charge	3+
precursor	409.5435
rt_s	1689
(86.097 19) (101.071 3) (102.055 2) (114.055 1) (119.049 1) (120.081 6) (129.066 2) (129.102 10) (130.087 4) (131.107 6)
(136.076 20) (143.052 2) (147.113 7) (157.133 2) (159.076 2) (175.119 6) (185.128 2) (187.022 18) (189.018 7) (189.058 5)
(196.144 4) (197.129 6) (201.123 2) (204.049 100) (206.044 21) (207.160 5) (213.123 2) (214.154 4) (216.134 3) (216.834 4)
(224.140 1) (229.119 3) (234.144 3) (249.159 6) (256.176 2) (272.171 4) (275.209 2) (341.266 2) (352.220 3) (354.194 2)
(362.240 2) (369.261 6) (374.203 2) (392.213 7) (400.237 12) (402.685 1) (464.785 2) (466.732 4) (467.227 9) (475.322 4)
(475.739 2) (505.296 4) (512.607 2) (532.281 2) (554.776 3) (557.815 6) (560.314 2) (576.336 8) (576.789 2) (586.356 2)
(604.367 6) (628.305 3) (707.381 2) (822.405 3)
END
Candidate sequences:
#1 YIQDFQREK, very high
PTMs: none
Formula: C55H83N15O17
Monoisotopic mass: 1225.6091 Da
Precursor error: -0.4 ppm
Backbone bonds with an ion: 6 of 8
Protein match: Nucleolar transcription factor 1 (Ubtf, P25976)
Taxon: Mus musculus
Order not shown by the fragments: Q6-E8
Assignments:
y1 +K	147.113
y4 +QRE	560.314
y5 +F	707.381
y5(2+)	354.194
y6 +D	822.405
y7(2+) +Q	475.739
y8(2+) +I	532.281
y1-H2O	129.102
y1-NH3	130.087
y7-H2O(2+)	466.732
b7-H2O(2+)	467.227
a2	249.159
Imm-L/I	86.097
Imm-Q	101.071
Imm-E	102.055
Imm-F	120.081
Imm-Y	136.076

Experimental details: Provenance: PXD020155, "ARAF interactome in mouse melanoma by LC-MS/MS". The sample was sourced from Mus musculus. Conditions of this sample: strain: NRAS-mutated mouse melanoma cells; material: cultured melanoma cells; medium: HAM F-12 with 10% fetal bovine serum; extract: anti-ARAF immunoprecipitation, on-bead tryptic digest. Protease: trypsin. The instrument was Q Exactive HF-X, and the fragmentation method was HCD.